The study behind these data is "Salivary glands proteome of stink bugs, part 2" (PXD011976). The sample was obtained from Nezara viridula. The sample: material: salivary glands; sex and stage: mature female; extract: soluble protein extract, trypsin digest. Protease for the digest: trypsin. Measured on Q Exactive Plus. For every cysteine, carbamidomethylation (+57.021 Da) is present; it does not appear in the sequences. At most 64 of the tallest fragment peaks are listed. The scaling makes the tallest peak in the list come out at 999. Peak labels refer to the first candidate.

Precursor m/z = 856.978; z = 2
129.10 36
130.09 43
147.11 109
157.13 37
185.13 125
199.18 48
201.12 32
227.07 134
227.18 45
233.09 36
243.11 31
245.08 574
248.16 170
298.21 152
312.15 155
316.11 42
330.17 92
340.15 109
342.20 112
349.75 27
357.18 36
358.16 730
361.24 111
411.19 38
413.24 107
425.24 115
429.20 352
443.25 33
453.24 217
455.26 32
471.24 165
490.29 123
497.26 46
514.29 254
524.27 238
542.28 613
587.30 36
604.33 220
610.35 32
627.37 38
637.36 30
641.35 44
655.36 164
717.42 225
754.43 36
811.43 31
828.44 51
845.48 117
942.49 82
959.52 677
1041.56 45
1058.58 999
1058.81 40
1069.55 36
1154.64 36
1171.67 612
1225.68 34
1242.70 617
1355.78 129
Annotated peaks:
* 147.11 = y1
* 248.16 = y2
* 361.24 = y3
* 490.29 = y4
* 604.33 = y5
* 717.42 = y6
* 845.48 = y7
* 959.52 = y8
* 1058.58 = y9
* 1171.67 = y10
* 1242.70 = y11
* 1355.78 = y12
* 245.08 = b2
* 358.16 = b3
* 471.24 = b4
* 542.28 = b5
* 655.36 = b6
* 754.43 = b7
* 129.10 = y1-H2O
* 130.09 = y1-NH3
* 587.30 = y5-NH3
* 828.44 = y7-NH3
* 942.49 = y8-NH3
* 1041.56 = y9-NH3
* 1154.64 = y10-NH3
* 1225.68 = y11-NH3
* 227.07 = b2-H2O
* 340.15 = b3-H2O
* 453.24 = b4-H2O
* 524.27 = b5-H2O
* 637.36 = b6-H2O
* 330.17 = a3
* 443.25 = a4
* 514.29 = a5
* 627.37 = a6
* 157.13 = internal LA-CO
* 185.13 = internal LA
* 199.18 = internal IL-CO
* 227.18 = internal IL
* 243.11 = internal NQ
* 298.21 = internal ILA
* 342.20 = internal DIL
* 357.18 = internal LNE
* 413.24 = internal DILA
* 455.26 = internal IVNQ
Possible identities:
1. EDILAIVNQLNELTK (confident, 99%)
Mods: none | Intensity explained: 89% | Bonds covered: 13 of 14 | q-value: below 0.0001 | Source protein: K Homology domain-containing protein (NEZAVI_LOCUS5212, A0A9P0H3T1) | Taxon: Nezara viridula | Neutral mass: 1711.941 Da | Residues whose order the peaks leave open: E1-D2